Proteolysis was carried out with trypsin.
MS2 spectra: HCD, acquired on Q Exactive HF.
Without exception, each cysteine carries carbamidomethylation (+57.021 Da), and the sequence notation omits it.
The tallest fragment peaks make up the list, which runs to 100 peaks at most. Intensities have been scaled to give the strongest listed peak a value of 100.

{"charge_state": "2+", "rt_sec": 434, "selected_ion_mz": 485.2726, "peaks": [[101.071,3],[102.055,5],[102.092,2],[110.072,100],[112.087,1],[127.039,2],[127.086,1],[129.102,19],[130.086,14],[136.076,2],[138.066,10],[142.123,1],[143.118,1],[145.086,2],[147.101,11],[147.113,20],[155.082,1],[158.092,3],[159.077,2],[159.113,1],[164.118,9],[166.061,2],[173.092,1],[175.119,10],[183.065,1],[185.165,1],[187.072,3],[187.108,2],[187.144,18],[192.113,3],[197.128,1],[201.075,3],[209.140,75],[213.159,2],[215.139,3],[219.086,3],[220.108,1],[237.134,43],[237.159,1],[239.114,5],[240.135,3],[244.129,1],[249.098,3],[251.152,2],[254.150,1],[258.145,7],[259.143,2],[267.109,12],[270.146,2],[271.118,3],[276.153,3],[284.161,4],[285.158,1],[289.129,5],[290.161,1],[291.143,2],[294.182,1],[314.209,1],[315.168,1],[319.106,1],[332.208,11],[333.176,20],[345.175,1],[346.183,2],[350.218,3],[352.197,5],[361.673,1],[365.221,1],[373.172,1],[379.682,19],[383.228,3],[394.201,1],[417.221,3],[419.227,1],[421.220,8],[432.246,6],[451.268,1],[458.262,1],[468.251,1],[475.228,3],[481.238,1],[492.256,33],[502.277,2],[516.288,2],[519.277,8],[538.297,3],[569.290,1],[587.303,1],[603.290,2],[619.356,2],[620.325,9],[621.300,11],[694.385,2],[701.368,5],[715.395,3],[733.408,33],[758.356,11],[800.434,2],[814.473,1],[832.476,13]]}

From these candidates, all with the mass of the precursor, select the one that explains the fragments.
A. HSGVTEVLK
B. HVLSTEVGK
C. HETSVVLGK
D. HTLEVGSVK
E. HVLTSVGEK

Selected: E, HVLTSVGEK.

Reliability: 99%
Fragment annotation:
y1+ 147.113
y2+ 276.153
y3+ 333.176
y4+ 432.246
y5+ 519.277
y6+ 620.325
y7+ 733.408
y8+ 832.476
b2+ 237.134
b3+ 350.218
b4+ 451.268
b5+ 538.297
b7+ 694.385
y1-H2O+ 129.102
y1-NH3+ 130.086
y2-H2O+ 258.145
y3-H2O+ 315.168
y7-H2O+ 715.395
y8-H2O+ 814.473
b3-H2O+ 332.208
b6-H2O+ 619.356
a2+ 209.140
int(GE-CO) 159.077
int(SV-CO) 159.113
int(VL-CO) 185.165
int(GE) 187.072
int(SV) 187.108
int(LT-CO) 187.144
int(LT-H2O) 197.128
int(VL) 213.159
int(LT) 215.139
int(SVG) 244.129
int(VLT) 314.209
int(TSVG) 345.175
int(SVGE) 373.172
imm E 102.055
imm H 110.072